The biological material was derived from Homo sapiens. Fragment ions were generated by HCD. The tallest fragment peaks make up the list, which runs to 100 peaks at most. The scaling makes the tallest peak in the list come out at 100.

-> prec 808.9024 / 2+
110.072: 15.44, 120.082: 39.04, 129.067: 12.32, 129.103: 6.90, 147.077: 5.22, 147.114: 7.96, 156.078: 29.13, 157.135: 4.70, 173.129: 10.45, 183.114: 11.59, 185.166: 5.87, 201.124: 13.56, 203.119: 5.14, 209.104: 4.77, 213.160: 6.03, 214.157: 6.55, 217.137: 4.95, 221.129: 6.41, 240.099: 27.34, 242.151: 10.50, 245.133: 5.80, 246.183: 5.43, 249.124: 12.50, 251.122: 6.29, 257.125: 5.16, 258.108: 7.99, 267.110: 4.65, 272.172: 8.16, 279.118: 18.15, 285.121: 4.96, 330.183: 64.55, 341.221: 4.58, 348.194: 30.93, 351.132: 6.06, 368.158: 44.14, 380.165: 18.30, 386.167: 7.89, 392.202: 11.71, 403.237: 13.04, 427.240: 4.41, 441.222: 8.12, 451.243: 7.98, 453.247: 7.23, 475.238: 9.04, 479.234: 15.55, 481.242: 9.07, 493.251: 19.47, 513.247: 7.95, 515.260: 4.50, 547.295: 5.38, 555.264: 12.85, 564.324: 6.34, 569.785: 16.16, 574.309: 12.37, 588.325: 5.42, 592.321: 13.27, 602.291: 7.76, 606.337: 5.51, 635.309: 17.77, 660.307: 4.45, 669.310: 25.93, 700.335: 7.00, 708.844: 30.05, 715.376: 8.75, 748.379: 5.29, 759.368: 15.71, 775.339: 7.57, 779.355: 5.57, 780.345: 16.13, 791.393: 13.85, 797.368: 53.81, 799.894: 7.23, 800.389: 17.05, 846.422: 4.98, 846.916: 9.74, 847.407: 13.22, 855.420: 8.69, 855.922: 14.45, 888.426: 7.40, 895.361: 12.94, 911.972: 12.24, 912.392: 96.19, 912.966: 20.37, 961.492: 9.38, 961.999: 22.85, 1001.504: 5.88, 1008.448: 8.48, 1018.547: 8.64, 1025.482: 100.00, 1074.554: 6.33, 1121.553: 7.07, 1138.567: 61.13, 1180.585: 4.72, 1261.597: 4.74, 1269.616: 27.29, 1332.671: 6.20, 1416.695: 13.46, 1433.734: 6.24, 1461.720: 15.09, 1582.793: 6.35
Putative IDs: {"VTFMLLDQNNREH": "99%"}
Chemical formula: C69H109N21O22S
Theoretical neutral mass: 1615.7777 Da
Error: +7.8 ppm
Share of listed intensity explained: 68%
Bond coverage: 12 of 12
Protein's organism: Homo sapiens
Neutral mass: 1615.790 Da
Residues the ladder does not order: none
What each peak is: 110.072: imm. H; 120.082: imm. F; 156.078: y1; 173.129: a2; 183.114: b2-H2O; 201.124: b2; 217.137: int. ML-CO; 221.129: int. TF-CO; 245.133: int. ML; 249.124: int. TF; 251.122: int. FM-CO; 267.110: y2-H2O; 279.118: int. FM; 285.121: y2; 330.183: b3-H2O; 348.194: b3; 380.165: int. TFM; 392.202: int. FML; 441.222: y3; 451.243: a4; 479.234: b4; 493.251: int. TFML; 513.247: y8 2+; 555.264: y4; 564.324: a5; 569.785: y9 2+; 574.309: b5-H2O; 592.321: b5; 635.309: y10 2+; 669.310: y5; 700.335: y11-NH3 2+; 708.844: y11 2+; 759.368: y12 2+; 779.355: y6-H2O; 780.345: y6-NH3; 797.368: y6; 799.894: precursor-H2O 2+; 800.389: precursor-NH3 2+; 895.361: y7-NH3; 912.392: y7; 1008.448: y8-NH3; 1025.482: y8; 1121.553: y9-NH3; 1138.567: y9; 1269.616: y10; 1332.671: b11; 1416.695: y11; 1433.734: a12; 1461.720: b12